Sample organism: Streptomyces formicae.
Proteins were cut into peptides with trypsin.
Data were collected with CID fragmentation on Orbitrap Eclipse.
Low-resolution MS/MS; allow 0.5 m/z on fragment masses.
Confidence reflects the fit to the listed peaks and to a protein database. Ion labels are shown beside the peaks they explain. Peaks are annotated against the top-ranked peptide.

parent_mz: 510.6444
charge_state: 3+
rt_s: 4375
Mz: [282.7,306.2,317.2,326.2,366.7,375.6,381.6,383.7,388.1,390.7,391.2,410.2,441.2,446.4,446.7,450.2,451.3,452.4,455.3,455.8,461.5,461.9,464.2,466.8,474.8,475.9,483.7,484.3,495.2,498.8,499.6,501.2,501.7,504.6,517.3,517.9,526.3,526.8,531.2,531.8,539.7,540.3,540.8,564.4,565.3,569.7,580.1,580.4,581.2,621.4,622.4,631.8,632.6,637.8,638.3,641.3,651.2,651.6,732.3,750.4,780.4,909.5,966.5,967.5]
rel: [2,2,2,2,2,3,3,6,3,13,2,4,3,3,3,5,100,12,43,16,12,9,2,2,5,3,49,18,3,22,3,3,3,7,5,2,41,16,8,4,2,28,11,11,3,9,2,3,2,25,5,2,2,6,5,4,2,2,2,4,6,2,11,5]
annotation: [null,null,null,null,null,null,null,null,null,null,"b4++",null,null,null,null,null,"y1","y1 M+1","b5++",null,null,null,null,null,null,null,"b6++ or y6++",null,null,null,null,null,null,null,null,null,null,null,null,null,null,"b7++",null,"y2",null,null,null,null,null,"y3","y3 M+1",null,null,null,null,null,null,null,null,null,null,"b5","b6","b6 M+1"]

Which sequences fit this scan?
[TMTpro]-IFESQGLK[TMTpro], 0.99

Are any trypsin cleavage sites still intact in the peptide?
No.

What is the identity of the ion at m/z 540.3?
That's b7++ at m/z 540.3, in other words the first 7 residues (IFESQGL), charge 2+.